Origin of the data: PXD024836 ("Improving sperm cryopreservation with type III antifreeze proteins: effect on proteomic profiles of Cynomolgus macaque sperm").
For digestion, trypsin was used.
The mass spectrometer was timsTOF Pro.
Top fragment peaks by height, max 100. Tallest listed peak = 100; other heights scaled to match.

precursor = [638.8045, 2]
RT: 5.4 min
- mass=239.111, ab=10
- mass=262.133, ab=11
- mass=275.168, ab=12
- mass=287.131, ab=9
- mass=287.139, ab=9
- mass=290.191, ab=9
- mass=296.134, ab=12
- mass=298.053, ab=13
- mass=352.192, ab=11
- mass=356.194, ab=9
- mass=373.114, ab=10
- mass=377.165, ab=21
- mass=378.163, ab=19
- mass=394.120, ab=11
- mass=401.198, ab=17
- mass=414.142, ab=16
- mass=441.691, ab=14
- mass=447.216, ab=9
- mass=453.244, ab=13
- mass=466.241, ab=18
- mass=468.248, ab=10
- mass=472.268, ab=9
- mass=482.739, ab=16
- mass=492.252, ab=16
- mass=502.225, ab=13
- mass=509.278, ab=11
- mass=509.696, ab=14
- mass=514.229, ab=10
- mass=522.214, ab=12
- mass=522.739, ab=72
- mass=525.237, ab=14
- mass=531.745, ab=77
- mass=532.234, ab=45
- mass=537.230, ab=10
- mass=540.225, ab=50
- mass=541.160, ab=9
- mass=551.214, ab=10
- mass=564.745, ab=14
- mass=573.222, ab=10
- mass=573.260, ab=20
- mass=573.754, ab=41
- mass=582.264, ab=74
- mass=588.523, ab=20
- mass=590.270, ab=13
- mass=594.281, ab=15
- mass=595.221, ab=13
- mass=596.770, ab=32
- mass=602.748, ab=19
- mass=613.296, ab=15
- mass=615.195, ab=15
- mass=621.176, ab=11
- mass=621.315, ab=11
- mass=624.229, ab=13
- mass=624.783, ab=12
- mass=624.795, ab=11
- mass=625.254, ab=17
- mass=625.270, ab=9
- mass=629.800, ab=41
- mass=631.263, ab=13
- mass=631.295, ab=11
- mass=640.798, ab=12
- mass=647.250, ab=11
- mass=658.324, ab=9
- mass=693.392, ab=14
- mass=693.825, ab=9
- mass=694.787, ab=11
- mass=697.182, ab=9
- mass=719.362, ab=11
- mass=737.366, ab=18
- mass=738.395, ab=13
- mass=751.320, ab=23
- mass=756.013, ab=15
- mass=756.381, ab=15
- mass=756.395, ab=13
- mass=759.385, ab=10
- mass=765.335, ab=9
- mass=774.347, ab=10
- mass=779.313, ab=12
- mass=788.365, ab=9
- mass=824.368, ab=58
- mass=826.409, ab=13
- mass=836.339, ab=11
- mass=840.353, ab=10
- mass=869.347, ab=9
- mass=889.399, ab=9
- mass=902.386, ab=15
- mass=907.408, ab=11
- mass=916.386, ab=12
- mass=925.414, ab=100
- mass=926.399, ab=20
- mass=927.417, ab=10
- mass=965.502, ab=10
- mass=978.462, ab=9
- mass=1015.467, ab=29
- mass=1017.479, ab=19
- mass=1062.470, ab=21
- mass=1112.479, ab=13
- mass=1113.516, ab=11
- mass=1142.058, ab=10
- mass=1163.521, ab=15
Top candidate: ITHTGQVYDDK
Assignment confidence: 99%
Formula: C55H85N15O20
Theoretical neutral mass: 1275.6095 Da
Intensity explained: 44%
Bond coverage: 7 of 10
Residues the ladder does not order: G5-V7, D10-K11
Ions assigned: 262.133 [y2], 287.131 [internal TGQ], 296.134 [internal HTG], 352.192 [b3], 377.165 [y3], 378.163 [internal VYD], 394.120 [internal YDD], 453.244 [b4], 492.252 [b5-H2O], 522.214 [y4-H2O], 522.739 [y9-H2O++], 531.745 [y9++], 540.225 [y4], 573.260 [y10-H2O++], 573.754 [y10-NH3++], 582.264 [y10++], 629.800 [prec-H2O++], 719.362 [b7-H2O], 824.368 [y7], 907.408 [y8-H2O], 925.414 [y8], 1015.467 [b9], 1062.470 [y9], 1112.479 [b10-H2O], 1163.521 [y10]